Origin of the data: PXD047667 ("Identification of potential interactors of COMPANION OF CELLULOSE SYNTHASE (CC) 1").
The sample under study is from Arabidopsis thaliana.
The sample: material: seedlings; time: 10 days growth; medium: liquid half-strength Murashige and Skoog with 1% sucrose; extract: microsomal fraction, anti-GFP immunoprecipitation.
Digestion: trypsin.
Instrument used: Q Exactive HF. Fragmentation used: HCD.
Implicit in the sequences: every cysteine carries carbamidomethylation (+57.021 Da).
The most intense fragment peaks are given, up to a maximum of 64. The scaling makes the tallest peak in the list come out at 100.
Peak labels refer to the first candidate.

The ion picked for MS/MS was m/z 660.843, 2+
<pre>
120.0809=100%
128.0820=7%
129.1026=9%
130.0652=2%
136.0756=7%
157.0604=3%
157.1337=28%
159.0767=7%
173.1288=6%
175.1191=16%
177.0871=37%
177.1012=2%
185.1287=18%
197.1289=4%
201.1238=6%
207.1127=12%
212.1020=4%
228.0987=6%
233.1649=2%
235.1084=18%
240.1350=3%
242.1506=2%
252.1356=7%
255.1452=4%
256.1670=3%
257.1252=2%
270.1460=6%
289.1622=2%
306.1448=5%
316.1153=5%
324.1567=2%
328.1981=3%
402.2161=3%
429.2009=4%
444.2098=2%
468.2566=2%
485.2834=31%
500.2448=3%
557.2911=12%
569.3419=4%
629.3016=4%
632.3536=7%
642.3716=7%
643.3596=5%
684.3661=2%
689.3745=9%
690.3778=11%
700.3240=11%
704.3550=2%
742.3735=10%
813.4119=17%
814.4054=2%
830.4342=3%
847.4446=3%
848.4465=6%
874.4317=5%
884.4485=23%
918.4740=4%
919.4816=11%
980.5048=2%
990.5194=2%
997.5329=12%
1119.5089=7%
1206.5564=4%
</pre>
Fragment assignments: y2 +SA at 177.0871, y3 +F at 324.1567, b2 +AL at 185.1287, b3 +A at 256.1670, b6 +GQK at 569.3419, b7 +D at 684.3661, b8 +E at 813.4119, b9 +A at 884.4485, b10 +L at 997.5329, y2-H2O at 159.0767, y3-H2O at 306.1448, b10-NH3 at 980.5048, a2 at 157.1337, internal FS-CO at 207.1127, internal FS at 235.1084, internal LAG at 242.1506, internal AGQ at 257.1252, internal DEA at 316.1153, internal DEAL at 429.2009, internal KDEA at 444.2098, imm(F) at 120.0809
Best hit: ALAGQKDEALFSA
Est. probability: 0.99
Lower-ranked matches: none close
Modifications: none
Calculated mass: 1319.6721 Da
Explained intensity: 54%
Neutral mass: 1319.671 Da